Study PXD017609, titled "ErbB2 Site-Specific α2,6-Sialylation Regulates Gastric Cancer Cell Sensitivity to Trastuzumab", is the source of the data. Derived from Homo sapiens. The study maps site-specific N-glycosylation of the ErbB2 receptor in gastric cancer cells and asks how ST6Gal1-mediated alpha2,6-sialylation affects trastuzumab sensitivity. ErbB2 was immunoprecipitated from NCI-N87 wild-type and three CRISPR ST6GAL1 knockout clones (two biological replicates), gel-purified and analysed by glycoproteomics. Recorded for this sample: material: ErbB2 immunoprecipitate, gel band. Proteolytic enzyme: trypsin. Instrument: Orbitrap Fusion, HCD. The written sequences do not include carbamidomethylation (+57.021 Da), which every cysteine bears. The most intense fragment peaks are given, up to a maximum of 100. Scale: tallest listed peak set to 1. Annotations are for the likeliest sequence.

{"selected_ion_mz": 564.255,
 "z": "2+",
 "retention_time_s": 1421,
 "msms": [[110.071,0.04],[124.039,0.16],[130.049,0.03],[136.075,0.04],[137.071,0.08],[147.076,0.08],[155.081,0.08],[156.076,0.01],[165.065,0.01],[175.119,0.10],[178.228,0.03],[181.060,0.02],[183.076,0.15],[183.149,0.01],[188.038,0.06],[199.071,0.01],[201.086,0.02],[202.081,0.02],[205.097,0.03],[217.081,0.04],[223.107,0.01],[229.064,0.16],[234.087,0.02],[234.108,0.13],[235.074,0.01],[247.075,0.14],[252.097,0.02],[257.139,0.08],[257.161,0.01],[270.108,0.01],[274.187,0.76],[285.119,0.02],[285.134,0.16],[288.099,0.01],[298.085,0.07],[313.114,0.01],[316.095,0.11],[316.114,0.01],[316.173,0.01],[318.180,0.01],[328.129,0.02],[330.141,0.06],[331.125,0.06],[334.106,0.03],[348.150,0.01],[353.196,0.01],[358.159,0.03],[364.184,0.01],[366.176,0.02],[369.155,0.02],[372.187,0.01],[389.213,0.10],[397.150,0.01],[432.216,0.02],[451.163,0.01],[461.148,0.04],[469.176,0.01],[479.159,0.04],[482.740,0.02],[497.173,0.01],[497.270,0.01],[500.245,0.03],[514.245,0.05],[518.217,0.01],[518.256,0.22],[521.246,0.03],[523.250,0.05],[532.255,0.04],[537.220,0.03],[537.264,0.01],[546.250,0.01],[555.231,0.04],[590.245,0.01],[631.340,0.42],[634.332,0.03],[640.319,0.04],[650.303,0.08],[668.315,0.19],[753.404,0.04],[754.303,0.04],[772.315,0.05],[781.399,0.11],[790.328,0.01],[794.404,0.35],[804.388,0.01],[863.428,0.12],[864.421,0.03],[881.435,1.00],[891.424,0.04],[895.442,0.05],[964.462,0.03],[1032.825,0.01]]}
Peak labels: imm. Y = 136.075, y1 = 175.119, b2-CH4SO = 183.076, b2-H2O = 229.064, M(+15.99)S internal = 235.074, b2 = 247.075, y2-NH3 = 257.161, b3-CH4SO = 270.108, y2 = 274.187, b3-H2O = 316.095, y5²⁺ = 316.173, b3 = 334.106, LED internal = 358.159, SYL internal = 364.184, y3-NH3 = 372.187, y3 = 389.213, y7-H2O²⁺ = 432.216, a4 = 469.176, b4-H2O = 479.159, b4 = 497.173, y4-H2O = 500.245, y4 = 518.256, precursor-CH4SO²⁺ = 532.255, y5 = 631.340, b7-CH4SO = 790.328, y6 = 794.404, y7-H2O = 863.428, y7 = 881.435
Hits:
  (+42.01)-GM(+15.99)SYLEDVR	85%
Molecular formula: C47H74N12O18S; Theoretical neutral mass: 1126.4965 Da; Backbone bonds with an ion: 7 of 8; Protein match: Receptor tyrosine-protein kinase erbB-2 (ERBB2, P04626); Residues: 832-840; Protein's organism: Homo sapiens; Stretches of unproven order: G1-M2